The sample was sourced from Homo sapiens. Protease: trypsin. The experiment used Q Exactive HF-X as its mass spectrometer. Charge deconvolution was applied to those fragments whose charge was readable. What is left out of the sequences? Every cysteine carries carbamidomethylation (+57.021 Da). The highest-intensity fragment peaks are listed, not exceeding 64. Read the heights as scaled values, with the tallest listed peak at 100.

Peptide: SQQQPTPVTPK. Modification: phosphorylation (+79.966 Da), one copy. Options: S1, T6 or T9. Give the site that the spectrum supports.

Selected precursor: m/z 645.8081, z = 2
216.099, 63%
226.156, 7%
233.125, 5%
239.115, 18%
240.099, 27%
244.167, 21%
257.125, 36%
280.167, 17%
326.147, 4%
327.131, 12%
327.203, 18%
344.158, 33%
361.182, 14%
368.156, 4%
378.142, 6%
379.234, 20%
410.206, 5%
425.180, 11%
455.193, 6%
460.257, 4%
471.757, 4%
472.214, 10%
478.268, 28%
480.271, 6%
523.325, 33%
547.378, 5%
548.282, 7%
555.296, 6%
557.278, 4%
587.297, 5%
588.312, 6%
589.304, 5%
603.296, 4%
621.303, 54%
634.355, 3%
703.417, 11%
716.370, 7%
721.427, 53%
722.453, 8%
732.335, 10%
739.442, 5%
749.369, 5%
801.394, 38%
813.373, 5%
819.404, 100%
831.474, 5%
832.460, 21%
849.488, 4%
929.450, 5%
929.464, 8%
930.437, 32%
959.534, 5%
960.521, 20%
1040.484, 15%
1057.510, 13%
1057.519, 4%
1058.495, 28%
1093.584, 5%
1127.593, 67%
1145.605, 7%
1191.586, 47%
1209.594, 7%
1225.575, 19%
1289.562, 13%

The ion evidence from y3 at 425.180 and y5 at 621.303 matches a modified T9 and not a modification on T6. When tested against b2 at 216.099, y5 at 621.303 and y7 at 819.404, the placement at T9 holds and the placement at S1 does not. The residue carrying it is T9: SQQQPTPVT(ph)PK.

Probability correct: 99%
Peak labels:
216.099: b2
226.156: y2-H2O
244.167: y2
257.125: QQ internal
326.147: b3-H2O
327.131: b3-NH3
327.203: y3-H3PO4
344.158: b3
378.142: PVT(ph) internal
410.206: y7(2+)
425.180: y3
455.193: b4-NH3
472.214: b4
523.325: y5-H3PO4
603.296: y5-H2O
621.303: y5
721.427: y7-H3PO4
801.394: y7-H2O
819.404: y7
849.488: y8-H3PO4
929.450: y8-H2O
930.437: y8-NH3
1057.510: y9-H2O
1058.495: y9-NH3